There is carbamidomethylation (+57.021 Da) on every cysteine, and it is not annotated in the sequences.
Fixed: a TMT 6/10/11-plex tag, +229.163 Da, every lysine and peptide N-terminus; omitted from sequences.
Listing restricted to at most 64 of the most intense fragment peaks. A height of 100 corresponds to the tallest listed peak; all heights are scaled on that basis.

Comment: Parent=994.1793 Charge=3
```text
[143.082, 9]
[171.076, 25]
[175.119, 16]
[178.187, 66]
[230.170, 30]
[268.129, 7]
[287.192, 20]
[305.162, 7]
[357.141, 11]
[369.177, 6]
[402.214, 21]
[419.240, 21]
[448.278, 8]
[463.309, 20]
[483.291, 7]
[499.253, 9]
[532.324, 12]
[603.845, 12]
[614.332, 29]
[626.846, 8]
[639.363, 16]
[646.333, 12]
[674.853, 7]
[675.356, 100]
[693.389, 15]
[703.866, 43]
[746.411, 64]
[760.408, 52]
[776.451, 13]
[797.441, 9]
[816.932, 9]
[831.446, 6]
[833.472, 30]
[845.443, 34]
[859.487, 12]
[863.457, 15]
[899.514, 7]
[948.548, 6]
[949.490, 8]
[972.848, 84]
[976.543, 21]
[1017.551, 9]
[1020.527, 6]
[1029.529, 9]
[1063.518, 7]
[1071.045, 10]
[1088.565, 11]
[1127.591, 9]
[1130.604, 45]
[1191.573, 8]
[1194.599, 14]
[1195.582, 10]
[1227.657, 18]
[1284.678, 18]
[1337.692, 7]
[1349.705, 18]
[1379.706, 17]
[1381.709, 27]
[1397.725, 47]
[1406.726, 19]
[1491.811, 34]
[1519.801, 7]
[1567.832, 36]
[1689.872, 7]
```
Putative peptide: GPP(+15.99)GRP(+15.99)GLP(+15.99)GADGLP(+15.99)GPP(+15.99)GTM(+15.99)LMLPFR, probability 0.35
Neutral mass: 2979.516 Da
Peak annotations:
* 175.12 = y1
* 419.24 = y3
* 532.32 = y4
* 776.45 = y6
* 1194.60 = y10
* 646.33 = y11 2+
* 287.19 = b1
* 1349.71 = b12
* 675.36 = b12 2+
* 1406.73 = b13
* 703.87 = b13 2+
* 1519.80 = b14
* 760.41 = b14 2+
* 816.93 = b15 2+
* 1689.87 = b16
* 845.44 = b16 2+
* 1029.53 = b20 2+
* 305.16 = y2-NH3
* 402.21 = y3-NH3
* 859.49 = y7-CH4SO
* 1017.55 = y9-CH4SO
* 1130.60 = y10-CH4SO
* 1227.66 = y11-CH4SO
* 614.33 = y11-CH4SO 2+
* 1284.68 = y12-CH4SO
* 1397.73 = y13-CH4SO
* 1567.83 = y15-CH4SO
* 693.39 = b5-NH3
* 863.46 = b7-NH3
* 976.54 = b8-NH3
* 1020.53 = b20-H2O 2+
* 1491.81 = a14
* 972.85 = precursor-CH4SO 3+
* 268.13 = internal PP(+15.99)G
* 357.14 = internal P(+15.99)GAD
* 369.18 = internal PP(+15.99)GT
* 230.17 = whole tag

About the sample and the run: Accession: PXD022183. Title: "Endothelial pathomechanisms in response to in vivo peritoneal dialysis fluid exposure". The analysed material came from Homo sapiens. enzyme=trypsin. Data were collected with HCD fragmentation on Q Exactive.